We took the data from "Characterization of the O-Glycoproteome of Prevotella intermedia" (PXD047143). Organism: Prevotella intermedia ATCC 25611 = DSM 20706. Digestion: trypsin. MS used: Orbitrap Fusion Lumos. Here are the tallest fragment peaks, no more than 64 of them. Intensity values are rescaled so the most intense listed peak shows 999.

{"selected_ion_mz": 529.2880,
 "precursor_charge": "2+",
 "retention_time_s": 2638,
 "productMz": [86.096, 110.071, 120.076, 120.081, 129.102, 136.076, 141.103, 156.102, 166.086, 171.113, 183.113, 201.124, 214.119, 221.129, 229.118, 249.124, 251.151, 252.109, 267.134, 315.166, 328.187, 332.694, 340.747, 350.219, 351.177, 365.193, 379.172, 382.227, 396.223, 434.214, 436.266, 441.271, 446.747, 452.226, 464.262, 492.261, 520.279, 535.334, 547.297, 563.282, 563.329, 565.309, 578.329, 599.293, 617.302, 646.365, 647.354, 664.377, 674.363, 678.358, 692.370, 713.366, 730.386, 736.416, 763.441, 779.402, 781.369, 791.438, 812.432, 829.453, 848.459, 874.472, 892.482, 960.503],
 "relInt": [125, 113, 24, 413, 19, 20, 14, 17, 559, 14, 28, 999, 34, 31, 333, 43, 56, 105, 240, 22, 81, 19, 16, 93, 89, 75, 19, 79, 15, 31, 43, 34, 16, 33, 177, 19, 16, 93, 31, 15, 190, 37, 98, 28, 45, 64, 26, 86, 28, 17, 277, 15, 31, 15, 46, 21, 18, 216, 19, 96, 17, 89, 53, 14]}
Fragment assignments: y1 166.086, y2 267.134, y5 617.302, y6 730.386, y7 829.453, b2 229.118, b3 328.187, b4 441.271, b5 578.329, b6 692.370, b7 791.438, b7++ 396.223, b8 892.482, b8++ 446.747, y2-H2O 249.124, y5-H2O 599.293, y6-NH3 713.366, y7-NH3 812.432, b6-H2O 674.363, b8-H2O 874.472, a2 201.124, a6 664.377, a7 763.441, p-H2O++ 520.279, int NV 214.119, int LH 251.151, int HN 252.109, int NVT 315.166, int VLH 350.219, int HNV 351.177, int LHN 365.193, int HNVT 452.226, int VLHN 464.262, imm. L/I 86.096, imm. H 110.071, imm. F 120.081
ID: DIVLHNVTF
Estimated probability: 99%
PTMs: none | Formula: C49H76N12O14 | Theoretical neutral mass: 1056.5604 Da | Explained intensity: 83% | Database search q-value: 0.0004 | Termini: one end was not made by the enzyme